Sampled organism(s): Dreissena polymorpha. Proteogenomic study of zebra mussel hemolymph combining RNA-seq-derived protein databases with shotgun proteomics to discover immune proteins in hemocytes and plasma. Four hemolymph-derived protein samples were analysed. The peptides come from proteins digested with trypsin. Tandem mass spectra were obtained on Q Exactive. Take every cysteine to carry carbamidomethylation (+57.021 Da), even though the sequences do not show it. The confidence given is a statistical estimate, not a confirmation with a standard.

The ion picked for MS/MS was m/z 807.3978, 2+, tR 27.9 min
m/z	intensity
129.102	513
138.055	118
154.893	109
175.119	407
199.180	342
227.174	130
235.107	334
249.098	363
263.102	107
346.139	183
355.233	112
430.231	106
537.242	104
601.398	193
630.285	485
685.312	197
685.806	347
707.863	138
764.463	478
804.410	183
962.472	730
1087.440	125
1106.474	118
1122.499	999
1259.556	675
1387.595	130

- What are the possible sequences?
  IIQHCGTQQEMLR - 99%

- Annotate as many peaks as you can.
  175.119 y1+ | 199.180 a2+ | 227.174 b2+ | 355.233 b3+ | 630.285 y10++ | 685.312 y11-H2O++ | 962.472 y8+ | 1122.499 y9+ | 1259.556 y10+

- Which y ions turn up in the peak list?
  y1, y8, y9 and y10.

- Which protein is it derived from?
  dynamin GTPase (DPMN_129949, A0A9D4H239), residues 443 to 455.

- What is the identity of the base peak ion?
  What appears at m/z 1122.499 is y9+, namely the last 9 residues (CGTQQEMLR), charge 1+.

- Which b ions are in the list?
  b2 and b3.